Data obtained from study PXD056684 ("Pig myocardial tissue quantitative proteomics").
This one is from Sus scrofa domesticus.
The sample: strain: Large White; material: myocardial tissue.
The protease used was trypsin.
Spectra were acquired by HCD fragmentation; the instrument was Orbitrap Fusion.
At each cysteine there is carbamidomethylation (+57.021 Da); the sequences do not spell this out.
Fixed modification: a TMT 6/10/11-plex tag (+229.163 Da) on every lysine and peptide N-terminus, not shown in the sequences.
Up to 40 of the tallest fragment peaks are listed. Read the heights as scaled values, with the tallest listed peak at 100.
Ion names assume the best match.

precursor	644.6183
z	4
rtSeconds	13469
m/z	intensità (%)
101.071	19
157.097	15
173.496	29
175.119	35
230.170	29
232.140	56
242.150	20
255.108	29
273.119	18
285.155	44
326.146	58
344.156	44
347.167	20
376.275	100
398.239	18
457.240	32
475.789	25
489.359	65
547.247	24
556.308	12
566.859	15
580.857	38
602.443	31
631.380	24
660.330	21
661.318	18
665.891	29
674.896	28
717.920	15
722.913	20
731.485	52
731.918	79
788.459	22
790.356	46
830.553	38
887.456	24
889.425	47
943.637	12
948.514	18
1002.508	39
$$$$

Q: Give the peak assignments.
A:
m/z 175.12: y(1)
m/z 232.14: y(2)
m/z 347.17: y(3)
m/z 547.25: y(5)
m/z 660.33: y(6)
m/z 887.46: y(8)
m/z 475.79: b(4)^2
m/z 580.86: b(6)^2
m/z 631.38: b(7)^2
m/z 674.90: b(8)^2
m/z 731.92: b(9)^2
m/z 788.46: b(10)^2
m/z 665.89: b(8)-18^2
m/z 722.91: b(9)-18^2
m/z 230.17: tag ion

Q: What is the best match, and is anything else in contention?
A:
#1 EKFSPLTSNLINLLAEN(+0.98)GR (high)

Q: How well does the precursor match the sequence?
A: The calculated value is m/z 644.6179, and the resulting error is +0.7 ppm.

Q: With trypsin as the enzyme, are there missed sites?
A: Cleavage was missed after K2, for a total of 1.

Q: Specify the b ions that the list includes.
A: b4, b6, b7, b8, b9 and b10.